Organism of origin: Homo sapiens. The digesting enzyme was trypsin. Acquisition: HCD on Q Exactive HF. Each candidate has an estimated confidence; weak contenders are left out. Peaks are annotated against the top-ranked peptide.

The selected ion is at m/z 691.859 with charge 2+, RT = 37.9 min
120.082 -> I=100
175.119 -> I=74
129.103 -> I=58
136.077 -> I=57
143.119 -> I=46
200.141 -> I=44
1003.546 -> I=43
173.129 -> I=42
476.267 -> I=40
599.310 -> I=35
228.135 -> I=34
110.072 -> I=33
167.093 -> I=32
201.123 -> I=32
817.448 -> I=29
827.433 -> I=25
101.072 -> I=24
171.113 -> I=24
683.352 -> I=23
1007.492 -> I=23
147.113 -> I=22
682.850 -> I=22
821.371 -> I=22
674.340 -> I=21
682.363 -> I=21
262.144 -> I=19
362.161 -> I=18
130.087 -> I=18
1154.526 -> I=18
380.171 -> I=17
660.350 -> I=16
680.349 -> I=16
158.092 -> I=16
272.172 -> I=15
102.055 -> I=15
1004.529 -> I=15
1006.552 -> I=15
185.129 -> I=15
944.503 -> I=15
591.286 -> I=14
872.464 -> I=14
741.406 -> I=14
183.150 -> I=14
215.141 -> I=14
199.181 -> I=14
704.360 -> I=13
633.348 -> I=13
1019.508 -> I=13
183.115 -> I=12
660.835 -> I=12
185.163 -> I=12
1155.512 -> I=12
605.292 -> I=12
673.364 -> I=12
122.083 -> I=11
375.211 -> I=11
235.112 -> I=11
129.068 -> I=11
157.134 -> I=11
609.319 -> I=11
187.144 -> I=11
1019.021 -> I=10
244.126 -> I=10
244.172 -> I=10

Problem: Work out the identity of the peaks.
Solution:
175.119,y1
272.172,y2
476.267,y4
591.286,y5
704.360,y6
817.448,y7
1003.546,y8
599.310,y9 2+
380.171,b3
362.161,b3-H2O
158.092,a2
682.850,p-H2O 2+
683.352,p-NH3 2+
101.072,immonium Q
110.072,immonium H
120.082,immonium F

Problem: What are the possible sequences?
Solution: GQH(cam)WLLDGFPR (fairly high)